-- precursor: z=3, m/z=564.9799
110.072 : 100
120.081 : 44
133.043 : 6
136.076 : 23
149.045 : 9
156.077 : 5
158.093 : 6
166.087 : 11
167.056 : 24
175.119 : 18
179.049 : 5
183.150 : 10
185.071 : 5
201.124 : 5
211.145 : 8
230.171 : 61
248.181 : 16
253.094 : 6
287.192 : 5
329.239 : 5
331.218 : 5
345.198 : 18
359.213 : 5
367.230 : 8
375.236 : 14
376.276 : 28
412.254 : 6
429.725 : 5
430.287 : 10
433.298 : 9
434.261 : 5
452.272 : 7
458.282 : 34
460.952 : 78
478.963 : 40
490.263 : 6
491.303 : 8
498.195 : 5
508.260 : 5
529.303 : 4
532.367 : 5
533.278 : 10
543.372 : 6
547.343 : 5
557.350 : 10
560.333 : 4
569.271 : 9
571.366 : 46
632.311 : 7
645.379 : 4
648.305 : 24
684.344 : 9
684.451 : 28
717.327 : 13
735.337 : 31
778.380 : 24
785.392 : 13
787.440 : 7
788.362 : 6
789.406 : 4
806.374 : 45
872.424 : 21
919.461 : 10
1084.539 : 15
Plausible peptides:
1. (tmt)-DIILHSTGHN(deam)ISR (secure)
Calculated monoisotopic mass: 1691.9158 Da; Error: +1.2 ppm; Explained intensity: 38%; Bond coverage: 10 of 12; Protein match: Leucyl-cystinyl aminopeptidase (Lnpep, Q8C129); Protein positions: 206-218; Protein's organism: Mus musculus; Observed mass: 1691.918 Da
Annotation:
* 110.07 = imm. H
* 158.09 = y(1)-17
* 175.12 = y(1)
* 230.17 = whole tag
* 345.20 = b(1)
* 375.24 = y(3)
* 430.29 = a(2)
* 458.28 = b(2)
* 490.26 = y(4)
* 543.37 = a(3)
* 571.37 = b(3)
* 684.34 = y(6)
* 684.45 = b(4)
* 785.39 = y(7)
* 872.42 = y(8)

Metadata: The sample was sourced from Mus musculus. Sample details: strain: C57BL/6J; material: pancreatic islets.